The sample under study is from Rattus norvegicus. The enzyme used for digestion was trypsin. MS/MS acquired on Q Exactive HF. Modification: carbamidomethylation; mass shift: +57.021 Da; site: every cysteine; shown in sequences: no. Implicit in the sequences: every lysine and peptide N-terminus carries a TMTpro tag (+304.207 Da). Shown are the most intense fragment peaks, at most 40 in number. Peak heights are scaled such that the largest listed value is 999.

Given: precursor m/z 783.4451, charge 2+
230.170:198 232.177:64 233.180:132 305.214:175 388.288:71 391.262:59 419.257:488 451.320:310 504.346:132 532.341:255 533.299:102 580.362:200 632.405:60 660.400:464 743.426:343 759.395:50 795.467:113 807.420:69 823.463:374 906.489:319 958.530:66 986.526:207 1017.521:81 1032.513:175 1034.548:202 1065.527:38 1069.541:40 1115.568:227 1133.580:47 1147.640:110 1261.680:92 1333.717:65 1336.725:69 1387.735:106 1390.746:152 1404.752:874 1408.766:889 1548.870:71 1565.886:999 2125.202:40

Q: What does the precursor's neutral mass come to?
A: It comes to 1564.876 Da, via (m/z − 1.00728) × 2.

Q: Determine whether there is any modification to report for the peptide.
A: No modification to report.

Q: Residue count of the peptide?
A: Its length is 7 residues.

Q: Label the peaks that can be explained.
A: 451.320 y1; 580.362 y2; 743.426 y3; 906.489 y4; 1034.548 y5; 1147.640 y6; 419.257 b1; 532.341 b2; 660.400 b3; 823.463 b4; 986.526 b5; 1115.568 b6; 1017.521 y5-NH3; 391.262 a1; 504.346 a2; 632.405 a3; 795.467 a4; 958.530 a5; 1565.886 parent; 305.214 cleaved tag

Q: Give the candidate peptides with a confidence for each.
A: NIQYYEK (prob. 99%)

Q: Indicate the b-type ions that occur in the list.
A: b1, b2, b3, b4, b5 and b6.